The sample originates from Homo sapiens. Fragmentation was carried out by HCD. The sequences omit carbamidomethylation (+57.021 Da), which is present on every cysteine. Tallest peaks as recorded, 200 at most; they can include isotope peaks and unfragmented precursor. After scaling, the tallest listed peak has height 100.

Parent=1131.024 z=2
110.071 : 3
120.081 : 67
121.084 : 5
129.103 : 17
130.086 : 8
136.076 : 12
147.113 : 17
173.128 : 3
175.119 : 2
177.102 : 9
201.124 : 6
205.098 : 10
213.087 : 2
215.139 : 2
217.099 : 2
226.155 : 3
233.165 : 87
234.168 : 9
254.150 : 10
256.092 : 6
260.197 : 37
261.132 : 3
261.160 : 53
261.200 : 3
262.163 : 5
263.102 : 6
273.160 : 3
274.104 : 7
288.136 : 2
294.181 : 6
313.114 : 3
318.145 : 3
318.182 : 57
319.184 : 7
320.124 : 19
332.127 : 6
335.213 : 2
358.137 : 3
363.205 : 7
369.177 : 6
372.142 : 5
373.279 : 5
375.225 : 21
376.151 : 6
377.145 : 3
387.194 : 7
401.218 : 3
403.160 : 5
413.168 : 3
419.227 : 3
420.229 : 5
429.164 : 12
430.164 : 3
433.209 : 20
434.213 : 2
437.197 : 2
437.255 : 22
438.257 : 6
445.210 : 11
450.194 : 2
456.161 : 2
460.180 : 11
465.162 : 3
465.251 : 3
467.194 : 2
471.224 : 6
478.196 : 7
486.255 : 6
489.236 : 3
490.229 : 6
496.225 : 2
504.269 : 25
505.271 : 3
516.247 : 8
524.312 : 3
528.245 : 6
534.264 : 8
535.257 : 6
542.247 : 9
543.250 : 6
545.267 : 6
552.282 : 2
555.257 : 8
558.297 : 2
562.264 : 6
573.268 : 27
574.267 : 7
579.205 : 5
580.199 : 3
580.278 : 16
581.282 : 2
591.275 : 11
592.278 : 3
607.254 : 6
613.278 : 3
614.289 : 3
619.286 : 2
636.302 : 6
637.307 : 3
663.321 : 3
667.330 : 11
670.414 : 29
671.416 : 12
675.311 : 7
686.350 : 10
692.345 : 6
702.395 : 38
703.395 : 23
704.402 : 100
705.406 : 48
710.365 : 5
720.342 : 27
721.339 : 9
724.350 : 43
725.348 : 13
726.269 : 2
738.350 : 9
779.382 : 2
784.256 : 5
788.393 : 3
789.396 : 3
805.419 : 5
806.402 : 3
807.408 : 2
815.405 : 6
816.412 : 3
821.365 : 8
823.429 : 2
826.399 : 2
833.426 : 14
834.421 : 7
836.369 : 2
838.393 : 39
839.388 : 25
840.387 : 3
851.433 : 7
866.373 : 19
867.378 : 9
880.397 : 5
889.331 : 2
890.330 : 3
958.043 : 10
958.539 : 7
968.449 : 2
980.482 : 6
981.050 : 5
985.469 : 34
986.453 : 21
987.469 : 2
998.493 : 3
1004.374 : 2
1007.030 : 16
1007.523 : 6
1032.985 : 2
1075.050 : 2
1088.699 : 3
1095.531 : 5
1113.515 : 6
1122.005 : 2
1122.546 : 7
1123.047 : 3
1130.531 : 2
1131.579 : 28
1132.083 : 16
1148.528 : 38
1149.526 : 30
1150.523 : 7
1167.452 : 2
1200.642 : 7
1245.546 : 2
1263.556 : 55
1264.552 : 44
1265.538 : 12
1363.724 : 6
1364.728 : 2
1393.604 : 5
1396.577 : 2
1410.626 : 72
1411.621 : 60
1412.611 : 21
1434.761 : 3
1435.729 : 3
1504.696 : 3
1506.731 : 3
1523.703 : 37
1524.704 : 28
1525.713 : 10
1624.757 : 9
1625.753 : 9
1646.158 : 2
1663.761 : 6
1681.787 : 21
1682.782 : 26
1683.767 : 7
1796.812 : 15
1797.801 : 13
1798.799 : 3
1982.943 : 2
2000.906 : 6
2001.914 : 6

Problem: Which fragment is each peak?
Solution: y1 +K (147.113), y2 +L (260.197), y3 +D (375.225), y4 +E (504.269), y5 +Y (667.330), y6 +G (724.350), y7 +N (838.393), y8 +F (985.469), y9 +Y (1148.528), y10 +D (1263.556), y11 +F (1410.626), y12 +L (1523.703), y13 +T (1624.757), y14 +G (1681.787), y15 +D (1796.812), y17 +GF (2000.906), b2 +FL (261.160), b3 +G (318.182), b4 +F (465.251), b5 +D (580.278), b7 +GT (738.350), b8 +L (851.433), b9 +F (998.493), y1-H2O (129.103), y1-NH3 (130.086), y4-H2O (486.255), y7-NH3 (821.365), y8-NH3 (968.449), y10-H2O (1245.546), y11-NH3 (1393.604), y14-H2O (1663.761), b5-H2O (562.264), b6-H2O (619.286), b7-H2O (720.342), b8-H2O (833.426), b9-H2O (980.482), a2 (233.165), a4 (437.255), a5 (552.282), int. GF-CO (177.102), int. GF (205.098), int. TL (215.139), int. DGT-H2O (256.092), int. FD (263.102), int. DGT (274.104), int. GFD (320.124), int. GFDG (377.145), int. GTLF (419.227), int. LGFD (433.209), int. GYED (465.162), imm. F (120.081), imm. Y (136.076), imm. F+i (121.084), a2+i (234.168), y2+i (261.200), b2+i (262.163), b3+i (319.184), int. LGFD+i (434.213), a4+i (438.257), y4+i (505.271), b5+i (581.282), b7-H2O+i (721.339), y6+i (725.348), y9+i (1149.526), y9+2i (1150.523), y10+i (1264.552), y11+i (1411.621), y12+i (1524.704), y12+2i (1525.713), y13+i (1625.753), y14+i (1682.782), y15+i (1797.801), y15+2i (1798.799), y17+i (2001.914)

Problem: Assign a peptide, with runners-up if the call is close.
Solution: FLGFDGTLFDYFNGYEDLK - secure

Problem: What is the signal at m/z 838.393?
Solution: m/z: 838.393 | Ion: y7 | Description: the last 7 residues (NGYEDLK), charge 1+